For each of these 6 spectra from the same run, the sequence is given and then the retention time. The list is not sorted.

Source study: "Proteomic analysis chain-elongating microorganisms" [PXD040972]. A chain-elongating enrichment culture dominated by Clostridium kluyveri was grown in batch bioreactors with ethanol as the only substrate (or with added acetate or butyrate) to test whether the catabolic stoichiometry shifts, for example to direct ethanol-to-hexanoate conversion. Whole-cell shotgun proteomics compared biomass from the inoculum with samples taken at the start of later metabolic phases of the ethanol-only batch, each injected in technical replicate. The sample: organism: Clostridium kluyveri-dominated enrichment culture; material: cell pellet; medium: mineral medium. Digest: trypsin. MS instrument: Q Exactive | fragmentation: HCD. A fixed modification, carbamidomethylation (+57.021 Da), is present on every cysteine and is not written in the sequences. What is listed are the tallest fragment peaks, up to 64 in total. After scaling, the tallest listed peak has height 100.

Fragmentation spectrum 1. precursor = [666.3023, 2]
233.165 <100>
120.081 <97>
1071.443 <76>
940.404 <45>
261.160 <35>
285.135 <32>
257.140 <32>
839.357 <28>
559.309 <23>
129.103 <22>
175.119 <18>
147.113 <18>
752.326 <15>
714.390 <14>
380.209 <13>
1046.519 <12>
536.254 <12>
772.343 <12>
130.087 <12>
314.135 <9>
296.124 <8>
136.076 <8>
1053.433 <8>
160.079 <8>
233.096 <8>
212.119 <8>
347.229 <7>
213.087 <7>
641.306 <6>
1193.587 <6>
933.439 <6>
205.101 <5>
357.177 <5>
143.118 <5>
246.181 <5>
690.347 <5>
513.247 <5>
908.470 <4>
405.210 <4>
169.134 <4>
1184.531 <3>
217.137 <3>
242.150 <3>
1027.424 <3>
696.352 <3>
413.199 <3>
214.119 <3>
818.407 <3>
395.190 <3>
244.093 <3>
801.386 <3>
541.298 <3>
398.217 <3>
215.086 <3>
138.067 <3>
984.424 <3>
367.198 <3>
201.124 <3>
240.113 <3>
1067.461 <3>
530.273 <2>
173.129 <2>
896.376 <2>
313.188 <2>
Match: FIMTSSEMTER
Posterior probability: 0.99
Annotated peaks:
175.119: y1
405.210: y3
536.254: y4
752.326: y6
839.357: y7
940.404: y8
1071.443: y9
1184.531: y10
261.160: b2
1053.433: y9-H2O
233.165: a2
205.101: internal-MT-CO
215.086: internal-MT-H2O
233.096: internal-MT
120.081: imm. F
RT (min): 55.3

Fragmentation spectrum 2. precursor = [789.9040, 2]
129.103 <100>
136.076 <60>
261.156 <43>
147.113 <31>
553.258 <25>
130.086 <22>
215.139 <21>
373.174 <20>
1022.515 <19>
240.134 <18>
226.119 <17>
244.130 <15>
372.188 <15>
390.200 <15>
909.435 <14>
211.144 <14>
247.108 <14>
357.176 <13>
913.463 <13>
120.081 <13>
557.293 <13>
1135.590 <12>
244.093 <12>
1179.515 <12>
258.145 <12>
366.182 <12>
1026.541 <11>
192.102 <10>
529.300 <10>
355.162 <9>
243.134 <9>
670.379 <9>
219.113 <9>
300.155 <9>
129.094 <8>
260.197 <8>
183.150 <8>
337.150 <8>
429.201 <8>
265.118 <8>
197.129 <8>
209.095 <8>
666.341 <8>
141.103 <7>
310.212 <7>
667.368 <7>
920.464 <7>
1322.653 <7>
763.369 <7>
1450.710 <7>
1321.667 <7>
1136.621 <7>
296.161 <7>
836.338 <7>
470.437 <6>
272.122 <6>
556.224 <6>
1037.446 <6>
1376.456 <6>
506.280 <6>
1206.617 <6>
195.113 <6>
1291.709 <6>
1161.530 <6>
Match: KEDALLNEIYENK
Posterior probability: 0.99
Annotated peaks:
147.113: y1
261.156: y2
390.200: y3
553.258: y4
666.341: y5
909.435: y7
1022.515: y8
1135.590: y9
1206.617: y10
1321.667: y11
1450.710: y12
258.145: b2
373.174: b3
557.293: b5
670.379: b6
913.463: b8
1026.541: b9
129.103: y1-H2O
130.086: y1-NH3
244.130: y2-NH3
372.188: y3-H2O
240.134: b2-H2O
355.162: b3-H2O
529.300: a5
215.139: internal-EI-CO
243.134: internal-EI
244.093: internal-NE
300.155: internal-DAL
357.176: internal-LNE
429.201: internal-EDAL
136.076: imm. Y
RT (min): 69.9

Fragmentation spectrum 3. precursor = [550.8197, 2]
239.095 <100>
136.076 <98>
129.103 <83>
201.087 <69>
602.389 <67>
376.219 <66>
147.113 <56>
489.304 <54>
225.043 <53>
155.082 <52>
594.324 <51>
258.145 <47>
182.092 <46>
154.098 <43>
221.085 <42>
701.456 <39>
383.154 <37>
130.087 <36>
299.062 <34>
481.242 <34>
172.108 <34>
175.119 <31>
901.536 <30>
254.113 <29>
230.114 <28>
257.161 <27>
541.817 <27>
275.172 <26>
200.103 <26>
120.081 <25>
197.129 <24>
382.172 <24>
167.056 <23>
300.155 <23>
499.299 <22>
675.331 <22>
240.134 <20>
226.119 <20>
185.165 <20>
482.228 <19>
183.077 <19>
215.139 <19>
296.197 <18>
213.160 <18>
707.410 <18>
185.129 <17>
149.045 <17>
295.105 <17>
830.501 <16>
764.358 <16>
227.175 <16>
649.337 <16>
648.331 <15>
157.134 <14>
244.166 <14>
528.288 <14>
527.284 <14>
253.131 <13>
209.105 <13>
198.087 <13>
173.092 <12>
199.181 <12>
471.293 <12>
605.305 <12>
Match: QAAEVLLTQK
Posterior probability: 0.99
Annotated peaks:
147.113: y1
275.172: y2
376.219: y3
489.304: y4
602.389: y5
701.456: y6
830.501: y7
901.536: y8
200.103: b2
129.103: y1-H2O
130.087: y1-NH3
257.161: y2-H2O
258.145: y2-NH3
471.293: y4-H2O
182.092: b2-H2O
183.077: b2-NH3
253.131: b3-H2O
254.113: b3-NH3
382.172: b4-H2O
383.154: b4-NH3
481.242: b5-H2O
482.228: b5-NH3
594.324: b6-H2O
707.410: b7-H2O
172.108: a2
541.817: parent-H2O 2+
173.092: internal-AE-CO
185.165: internal-VL-CO
197.129: internal-LT-H2O
199.181: internal-LL-CO
201.087: internal-AE
213.160: internal-VL
215.139: internal-LT
227.175: internal-LL
230.114: internal-TQ
300.155: internal-AEV
RT (min): 37.3

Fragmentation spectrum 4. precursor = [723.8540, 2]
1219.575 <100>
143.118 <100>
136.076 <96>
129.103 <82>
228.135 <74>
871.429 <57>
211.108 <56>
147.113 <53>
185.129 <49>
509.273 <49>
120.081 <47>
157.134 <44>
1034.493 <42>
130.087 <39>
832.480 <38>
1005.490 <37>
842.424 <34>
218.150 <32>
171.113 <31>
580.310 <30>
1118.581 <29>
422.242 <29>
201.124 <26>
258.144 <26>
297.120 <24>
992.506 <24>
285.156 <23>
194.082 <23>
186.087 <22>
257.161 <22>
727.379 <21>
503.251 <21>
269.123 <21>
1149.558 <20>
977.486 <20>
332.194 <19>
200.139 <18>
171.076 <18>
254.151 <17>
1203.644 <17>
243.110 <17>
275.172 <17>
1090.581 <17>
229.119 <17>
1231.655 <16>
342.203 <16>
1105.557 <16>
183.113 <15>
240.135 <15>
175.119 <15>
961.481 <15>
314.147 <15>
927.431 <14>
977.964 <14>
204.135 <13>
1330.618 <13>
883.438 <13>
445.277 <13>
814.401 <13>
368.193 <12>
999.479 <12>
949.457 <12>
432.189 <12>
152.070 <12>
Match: VQGGAYGSFASFQK
Posterior probability: 0.99
Annotated peaks:
147.113: y1
275.172: y2
422.242: y3
509.273: y4
580.310: y5
727.379: y6
871.429: y8
1034.493: y9
1219.575: y12
228.135: b2
285.156: b3
129.103: y1-H2O
130.087: y1-NH3
258.144: y2-NH3
1330.618: y13-NH3
211.108: b2-NH3
200.139: a2
257.161: a3
186.087: internal-QG
243.110: internal-QGG
314.147: internal-QGGA
120.081: imm. F
136.076: imm. Y
RT (min): 65.4

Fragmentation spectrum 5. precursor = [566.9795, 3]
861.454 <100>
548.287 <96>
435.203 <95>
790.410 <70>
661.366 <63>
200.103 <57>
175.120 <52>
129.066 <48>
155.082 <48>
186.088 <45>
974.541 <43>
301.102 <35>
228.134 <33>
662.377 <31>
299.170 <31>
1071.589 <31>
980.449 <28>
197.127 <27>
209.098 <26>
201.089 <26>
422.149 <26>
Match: GAALNAVQIAELLMER
Posterior probability: 0.99
Annotated peaks:
175.120: y1
435.203: y3
548.287: y4
661.366: y5
790.410: y6
861.454: y7
974.541: y8
129.066: b2
200.103: b3
209.098: y3-H2O 2+
186.088: internal-NA
201.089: internal-AE
228.134: internal-LN
299.170: internal-ALN
RT (min): 122.8

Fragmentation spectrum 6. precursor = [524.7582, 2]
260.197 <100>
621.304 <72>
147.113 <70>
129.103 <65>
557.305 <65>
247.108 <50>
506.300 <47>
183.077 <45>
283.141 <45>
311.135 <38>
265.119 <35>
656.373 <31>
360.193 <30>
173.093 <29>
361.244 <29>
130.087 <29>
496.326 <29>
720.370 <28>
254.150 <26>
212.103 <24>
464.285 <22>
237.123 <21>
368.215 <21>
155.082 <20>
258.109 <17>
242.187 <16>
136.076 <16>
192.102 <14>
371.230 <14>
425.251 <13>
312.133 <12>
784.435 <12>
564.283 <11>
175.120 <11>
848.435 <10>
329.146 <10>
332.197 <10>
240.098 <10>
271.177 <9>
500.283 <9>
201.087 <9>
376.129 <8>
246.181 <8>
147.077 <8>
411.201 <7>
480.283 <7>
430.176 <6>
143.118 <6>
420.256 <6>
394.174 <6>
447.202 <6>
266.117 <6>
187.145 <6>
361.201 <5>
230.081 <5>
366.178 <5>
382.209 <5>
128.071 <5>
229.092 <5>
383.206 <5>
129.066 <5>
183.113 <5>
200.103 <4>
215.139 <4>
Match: EAGAVGGNM[Oxidation]VK
Posterior probability: 0.99
Annotated peaks:
147.113: y1
246.181: y2
564.283: y5
621.304: y6
720.370: y7
848.435: y9
201.087: b2
258.109: b3
329.146: b4
129.103: y1-H2O
130.087: y1-NH3
500.283: y5-CH4SO
557.305: y6-CH4SO
656.373: y7-CH4SO
784.435: y9-CH4SO
183.077: b2-H2O
240.098: b3-H2O
311.135: b4-H2O
173.093: a2
200.103: internal-AGA
229.092: internal-GGN
376.129: internal-GGNM[Oxidation]
RT (min): 7.0